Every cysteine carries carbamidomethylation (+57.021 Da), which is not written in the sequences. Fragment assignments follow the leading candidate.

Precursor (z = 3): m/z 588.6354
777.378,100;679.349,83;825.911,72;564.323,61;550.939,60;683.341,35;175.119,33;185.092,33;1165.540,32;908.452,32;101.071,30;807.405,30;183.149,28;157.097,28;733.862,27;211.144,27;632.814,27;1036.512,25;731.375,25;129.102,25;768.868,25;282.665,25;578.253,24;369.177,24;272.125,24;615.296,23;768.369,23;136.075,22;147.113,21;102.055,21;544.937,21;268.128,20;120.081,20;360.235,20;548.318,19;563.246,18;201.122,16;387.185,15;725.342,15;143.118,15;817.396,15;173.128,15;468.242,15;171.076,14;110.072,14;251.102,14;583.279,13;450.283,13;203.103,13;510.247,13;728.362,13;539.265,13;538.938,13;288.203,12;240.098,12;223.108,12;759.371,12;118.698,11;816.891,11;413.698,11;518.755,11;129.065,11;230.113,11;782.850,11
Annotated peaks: 101.071 immonium Q, 102.055 immonium E, 120.081 immonium F, 129.102 y1-H2O+, 147.113 y1+, 157.097 internal-PS-CO, 173.128 internal-TV-CO, 183.149 a2+, 185.092 internal-PS, 201.122 internal-TV, 203.103 internal-TT, 211.144 b2+, 230.113 internal-QT, 282.665 y4++, 387.185 internal-PSTT, 450.283 y3+, 510.247 y8-NH3++, 518.755 y8++, 550.939 y14+++, 564.323 y4+, 583.279 y9++, 615.296 internal-PSTTVE, 632.814 y10++, 679.349 y5+, 683.341 y11++, 725.342 y12-NH3++, 733.862 y12++, 768.369 y13-H2O++, 768.868 y13-NH3++, 777.378 y13++, 807.405 y6+, 816.891 y14-H2O++, 817.396 y14-NH3++, 825.911 y14++, 908.452 y7+, 1036.512 y8+, 1165.540 y9+
Sequence: IPSTTVEQTQN[+0.9840]NFRK, probability 98%
Theoretical neutral mass: 1762.8850 Da
Bonds covered: 13 of 14
Protein match: glutamate synthase (ferredoxin) (AXG93_3217s1470, A0A176VWF3)
Taxon: Marchantia polymorpha
Neutral mass: 1762.884 Da

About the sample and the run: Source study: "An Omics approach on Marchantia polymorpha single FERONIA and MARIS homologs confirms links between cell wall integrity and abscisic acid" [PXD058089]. Organism of origin: Marchantia polymorpha. The sample: run type: fraction series; material: thallus with rhizoids; pooled conditions: Tak-1, Tak-2, Mpfer-1, Mpmri-1; extract: strong cation exchange fractionation; fraction: SCX fraction 7. Digestion was done with trypsin. Fragmentation was carried out by HCD, with Q Exactive Plus as the instrument.